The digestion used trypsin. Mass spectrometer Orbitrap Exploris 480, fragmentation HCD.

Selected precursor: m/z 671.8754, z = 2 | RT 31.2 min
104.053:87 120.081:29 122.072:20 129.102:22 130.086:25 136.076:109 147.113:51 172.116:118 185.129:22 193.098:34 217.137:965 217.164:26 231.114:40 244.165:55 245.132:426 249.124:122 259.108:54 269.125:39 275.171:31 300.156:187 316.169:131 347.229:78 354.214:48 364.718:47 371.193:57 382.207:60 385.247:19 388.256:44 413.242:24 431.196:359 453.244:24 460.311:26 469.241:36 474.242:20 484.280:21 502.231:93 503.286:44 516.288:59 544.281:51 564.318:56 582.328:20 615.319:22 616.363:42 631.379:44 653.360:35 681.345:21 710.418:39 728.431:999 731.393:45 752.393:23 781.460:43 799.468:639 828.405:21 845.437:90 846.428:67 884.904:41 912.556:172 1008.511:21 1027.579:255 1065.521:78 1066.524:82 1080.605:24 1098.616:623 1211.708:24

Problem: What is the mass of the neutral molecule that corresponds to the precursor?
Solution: 1341.736 Da, which is the difference m/z − 1.00728 multiplied by 2.

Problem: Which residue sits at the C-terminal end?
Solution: Lysine, written K.

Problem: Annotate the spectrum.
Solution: y1+ +K at 147.113, y3+ +SI at 347.229, y4+ +I at 460.311, y6+ +GN at 631.379, y7+ +P at 728.431, y7++ at 364.718, y8+ +A at 799.468, y9+ +I at 912.556, y10+ +D at 1027.579, y11+ +A at 1098.616, y12+ +I at 1211.708, b2+ +MI at 245.132, b3+ +A at 316.169, b4+ +D at 431.196, b5+ +I at 544.281, b6+ +A at 615.319, y1-H2O+ at 129.102, y1-NH3+ at 130.086, y7-H2O+ at 710.418, y8-H2O+ at 781.460, y11-H2O+ at 1080.605, b11-NH3+ at 1066.524, a2+ at 217.137, a5+ at 516.288, internal IA at 185.129, internal PGN at 269.125, internal IAD at 300.156, internal ADIA at 371.193, internal PGNI at 382.207, internal IADI at 413.242, internal PGNIS at 469.241, internal PGNISI at 582.328, Imm-M at 104.053

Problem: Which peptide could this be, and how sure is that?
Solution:
1. MIADIAPGNISIK	0.99
Probable second peptide in the scan: EFGYNDLDLGAK/2 at m/z 671.32, with y3+ at 275.171, y4+ at 388.256, y5+ at 503.286, y6+ at 616.363, y7+ at 731.393, y8+ at 845.437, y10+ at 1065.521